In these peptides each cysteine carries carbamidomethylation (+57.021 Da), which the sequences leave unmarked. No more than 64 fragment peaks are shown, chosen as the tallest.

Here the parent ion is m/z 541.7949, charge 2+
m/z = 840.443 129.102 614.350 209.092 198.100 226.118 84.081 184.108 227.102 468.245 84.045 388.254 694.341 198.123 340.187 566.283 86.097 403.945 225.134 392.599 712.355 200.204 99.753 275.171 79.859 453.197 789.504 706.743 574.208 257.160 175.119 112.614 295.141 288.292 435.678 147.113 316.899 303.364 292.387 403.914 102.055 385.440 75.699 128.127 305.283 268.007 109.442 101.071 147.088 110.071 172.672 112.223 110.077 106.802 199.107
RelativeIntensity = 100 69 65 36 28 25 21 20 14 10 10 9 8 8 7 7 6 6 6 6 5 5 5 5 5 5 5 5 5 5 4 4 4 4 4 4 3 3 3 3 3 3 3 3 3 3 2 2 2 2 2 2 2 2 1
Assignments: 147.113: y1 +K; 275.171: y2 +Q; 388.254: y3 +L; 614.350: y5 +PE; 840.443: y7 +PE; 129.102: y1-18; 257.160: y2-18; 225.134: b2-18; 226.118: b2-17; 340.187: internal-PEL; 453.197: internal-PEPE; 468.245: internal-PELQ; 566.283: internal-PEPEL; 694.341: internal-PEPELQ; 84.045: immonium E-18; 84.081: immonium K-17; 86.097: immonium L/I; 101.071: immonium Q; 102.055: immonium E
Assignment: NKPEPELQK 0.99
Modified residues: none; Precursor error: -1.4 ppm; Explained intensity: 63%; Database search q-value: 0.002; Protein: Large ribosomal subunit protein uL29 (G4V5M1); Protein positions: 11-19; Species: Schistosoma mansoni; Observed mass: 1081.575 Da; Residues the ladder does not order: N1-K2, P3-E4, P5-E6

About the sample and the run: Sample source (organism): Schistosoma mansoni. Conditions of this sample: material: esophageal fragment of adult worm; time: adult, 45 days after mouse infection. Digested with trypsin. The measurements were made on Q Exactive HF.